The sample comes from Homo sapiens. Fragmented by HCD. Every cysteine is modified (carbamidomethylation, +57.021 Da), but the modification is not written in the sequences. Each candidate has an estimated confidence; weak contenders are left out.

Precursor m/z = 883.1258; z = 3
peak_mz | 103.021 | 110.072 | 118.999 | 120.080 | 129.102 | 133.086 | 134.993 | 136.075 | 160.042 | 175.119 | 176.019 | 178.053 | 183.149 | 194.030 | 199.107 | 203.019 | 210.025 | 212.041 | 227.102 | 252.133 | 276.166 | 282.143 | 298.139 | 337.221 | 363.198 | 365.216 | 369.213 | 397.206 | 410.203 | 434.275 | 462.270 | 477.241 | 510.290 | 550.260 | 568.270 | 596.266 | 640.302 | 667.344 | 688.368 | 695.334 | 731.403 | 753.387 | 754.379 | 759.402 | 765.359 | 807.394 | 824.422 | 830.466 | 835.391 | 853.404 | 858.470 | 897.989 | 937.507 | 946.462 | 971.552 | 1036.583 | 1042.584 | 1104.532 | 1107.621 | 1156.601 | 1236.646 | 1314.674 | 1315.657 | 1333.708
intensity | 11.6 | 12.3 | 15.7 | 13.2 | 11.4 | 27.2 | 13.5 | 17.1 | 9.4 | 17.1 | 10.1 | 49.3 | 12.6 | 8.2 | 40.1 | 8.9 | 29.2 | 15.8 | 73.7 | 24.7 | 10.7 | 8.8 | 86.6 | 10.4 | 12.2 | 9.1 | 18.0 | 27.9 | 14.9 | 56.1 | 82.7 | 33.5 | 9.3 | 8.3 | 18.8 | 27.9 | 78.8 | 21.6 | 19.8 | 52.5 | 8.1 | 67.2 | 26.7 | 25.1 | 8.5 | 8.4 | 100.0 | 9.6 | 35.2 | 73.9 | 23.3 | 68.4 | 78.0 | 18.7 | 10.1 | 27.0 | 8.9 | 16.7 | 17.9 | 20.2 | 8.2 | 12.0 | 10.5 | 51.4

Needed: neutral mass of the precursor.
The neutral mass is 2646.356 Da, from (m/z − 1.00728) × 3.

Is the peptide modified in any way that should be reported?
No, none.

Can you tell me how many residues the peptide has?
26 residues long.

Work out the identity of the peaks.
175.12: y1 +R
276.17: y2 +T
363.20: y3 +S
477.24: y4 +N
640.30: y5 +Y
753.39: y6 +L
824.42: y7 +A
937.51: y8 +L
1036.58: y9 +V
1107.62: y10 +A
1236.65: y11 +E
1333.71: y12 +P
897.99: y17^2
568.27: b6
853.40: b9 +GEV
1104.53: b12 +PPG
1314.67: b14 +PL
807.39: y7-NH3
550.26: b6-H2O
835.39: b9-H2O
199.11: PE-CO internal
227.10: PE internal
252.13: PPG internal
282.14: SPP internal
298.14: PEA internal
365.22: PGPL internal
397.21: PEAV internal
410.20: PPSQ internal
462.27: PPGPL internal
510.29: PEAVL internal
596.27: PPSQGE internal
136.08: Y immonium

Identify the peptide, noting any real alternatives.
ASPPSQGEVPPGPLPEAVLALYNSTR
Estimated confidence: almost certain, 99%